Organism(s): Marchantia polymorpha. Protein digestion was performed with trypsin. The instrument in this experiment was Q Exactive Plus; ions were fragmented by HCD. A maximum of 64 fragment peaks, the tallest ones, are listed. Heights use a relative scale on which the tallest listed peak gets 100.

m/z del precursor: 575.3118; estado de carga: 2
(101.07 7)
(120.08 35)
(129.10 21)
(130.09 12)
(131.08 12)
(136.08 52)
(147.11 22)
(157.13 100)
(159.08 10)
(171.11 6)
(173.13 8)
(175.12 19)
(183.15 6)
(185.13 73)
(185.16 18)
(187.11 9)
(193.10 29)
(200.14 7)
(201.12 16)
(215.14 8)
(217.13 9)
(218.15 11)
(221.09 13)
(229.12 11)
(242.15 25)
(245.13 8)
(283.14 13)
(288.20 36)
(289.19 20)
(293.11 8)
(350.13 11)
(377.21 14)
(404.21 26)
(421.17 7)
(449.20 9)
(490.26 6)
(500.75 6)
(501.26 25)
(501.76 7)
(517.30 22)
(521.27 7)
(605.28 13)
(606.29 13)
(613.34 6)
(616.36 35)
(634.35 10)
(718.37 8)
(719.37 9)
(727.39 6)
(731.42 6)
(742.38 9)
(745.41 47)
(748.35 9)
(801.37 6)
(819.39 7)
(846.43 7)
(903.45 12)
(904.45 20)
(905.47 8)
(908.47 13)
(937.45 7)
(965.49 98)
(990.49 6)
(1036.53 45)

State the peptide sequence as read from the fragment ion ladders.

From precursor m/z 575.3118 and charge 2+, the neutral mass comes to 1148.609 Da.

y series (read from the C-terminus; start 19.018, water plus a proton):
y1 147.11: +128.09 = K
y2 218.15: +71.04 = A
y3 289.19: +71.04 = A
y4 404.21: +115.02 = D
y5 517.30: +113.09 = L/I
y6 616.36: +99.06 = V
y7 745.41: +129.05 = E
y8 908.47: +163.06 = Y
y9 965.49: +57.02 = G
y10 1036.53: +71.04 = A
What remains between the final y ion and the whole peptide (MH+)? 113.09 = L/I

b ladder from the N-terminus, baseline proton = 1.007:
b2 185.13: +184.12 = tentatively A + L/I, order unknown
b3 242.15: +57.02 = G

The matched peptide is LAGYEVIDAAK, calculated mass 1148.608 Da. The steps do not tell L from I, so the letters chosen there are not shown by the ladders.

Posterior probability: 99%
Marked peaks: 157.13 [a2+], 965.49 [y9+], 185.13 [b2+], 136.08 [immonium Y], 745.41 [y7+], 1036.53 [y10+], 616.36 [y6+], 193.10 [internal-GY-CO], 404.21 [y4+], 242.15 [b3+], 517.30 [y5+], 147.11 [y1+], 129.10 [y1-H2O+], 289.19 [y3+], 201.12 [y2-NH3+], 908.47 [y8+], 221.09 [internal-GY], 130.09 [y1-NH3+], 350.13 [internal-GYE], 229.12 [internal-EV], 218.15 [y2+], 449.20 [internal-GYEV], 293.11 [internal-YE], 421.17 [internal-AGYE], 200.14 [y2-H2O+], 727.39 [y7-H2O+]